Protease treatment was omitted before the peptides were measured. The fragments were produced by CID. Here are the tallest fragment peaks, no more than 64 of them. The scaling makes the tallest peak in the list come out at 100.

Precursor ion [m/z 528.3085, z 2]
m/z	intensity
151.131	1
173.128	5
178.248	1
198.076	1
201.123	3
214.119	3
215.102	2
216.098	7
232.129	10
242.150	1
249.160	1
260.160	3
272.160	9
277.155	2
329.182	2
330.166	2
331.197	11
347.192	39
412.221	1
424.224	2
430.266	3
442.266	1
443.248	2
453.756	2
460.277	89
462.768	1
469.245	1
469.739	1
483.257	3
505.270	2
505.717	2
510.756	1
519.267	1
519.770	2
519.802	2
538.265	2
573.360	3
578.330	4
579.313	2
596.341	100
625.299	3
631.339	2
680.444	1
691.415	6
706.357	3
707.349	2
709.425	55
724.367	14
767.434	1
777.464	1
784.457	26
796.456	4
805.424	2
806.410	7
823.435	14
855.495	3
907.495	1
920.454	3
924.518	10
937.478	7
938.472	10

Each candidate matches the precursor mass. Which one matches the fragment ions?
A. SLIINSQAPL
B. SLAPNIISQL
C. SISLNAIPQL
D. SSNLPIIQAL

Final answer: B, SLAPNIISQL.

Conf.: 0.99
Ion assignments: 173.128 [a2], 201.123 [b2], 216.098 [int. SQ], 242.150 [y2-H2O], 260.160 [y2], 272.160 [b3], 329.182 [y3-H2O], 330.166 [y3-NH3], 347.192 [y3], 442.266 [y4-H2O], 443.248 [y4-NH3], 460.277 [y4], 483.257 [b5], 573.360 [y5], 578.330 [b6-H2O], 579.313 [b6-NH3], 596.341 [b6], 691.415 [b7-H2O], 709.425 [b7], 767.434 [y7-NH3], 784.457 [y7], 796.456 [b8], 855.495 [y8], 907.495 [b9-NH3], 924.518 [b9]
Probably co-isolated: YLFNSVVNV (2+), giving 232.129 [y2], 277.155 [b2], 331.197 [y3], 424.224 [b3], 430.266 [y4], 538.265 [b4], 625.299 [b5], 631.339 [y6], 724.367 [b6], 823.435 [b7], 937.478 [b8]